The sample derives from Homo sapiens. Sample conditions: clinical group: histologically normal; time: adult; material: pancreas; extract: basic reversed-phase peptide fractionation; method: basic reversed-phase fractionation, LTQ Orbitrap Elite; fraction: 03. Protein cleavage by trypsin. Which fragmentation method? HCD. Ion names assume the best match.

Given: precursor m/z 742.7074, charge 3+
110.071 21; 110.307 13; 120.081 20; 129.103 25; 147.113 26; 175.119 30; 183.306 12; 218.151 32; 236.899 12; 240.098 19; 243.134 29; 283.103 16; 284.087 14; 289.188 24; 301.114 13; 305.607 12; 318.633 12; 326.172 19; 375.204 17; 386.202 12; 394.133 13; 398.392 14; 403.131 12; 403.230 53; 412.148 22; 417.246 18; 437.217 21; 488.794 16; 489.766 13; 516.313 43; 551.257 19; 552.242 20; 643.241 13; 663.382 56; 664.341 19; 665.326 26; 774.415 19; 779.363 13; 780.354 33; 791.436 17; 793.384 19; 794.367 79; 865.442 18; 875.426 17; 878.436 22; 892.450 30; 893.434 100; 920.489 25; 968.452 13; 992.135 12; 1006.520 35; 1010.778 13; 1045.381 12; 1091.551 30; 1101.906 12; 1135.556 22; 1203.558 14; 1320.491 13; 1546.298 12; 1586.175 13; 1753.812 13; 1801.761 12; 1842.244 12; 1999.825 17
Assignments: 893.434 = b8; 794.367 = b7; 663.382 = y6; 403.230 = y4; 516.313 = y5; 1006.520 = b9; 218.151 = y2; 1091.551 = y10; 243.134 = IE internal; 665.326 = b6; 147.113 = y1; 129.103 = y1-H2O; 920.489 = y8; 289.188 = y3; 1135.556 = b10; 110.071 = imm. H; 437.217 = b4; 552.242 = b5; 120.081 = imm. F; 774.415 = y7-NH3; 865.442 = a8; 791.436 = y7; 375.204 = FIN internal; 875.426 = b8-H2O; 283.103 = EGN-H2O internal; 1203.558 = y11-NH3; 301.114 = EGN internal; 386.202 = y4-NH3
Best match: LGEHN(+0.98)IEVLEGNEQFINAAK - 0.99
Mods: deamidation on N5
Formula: C97H152N26O34
Residues the ladder does not order: L1-H4, G11-N12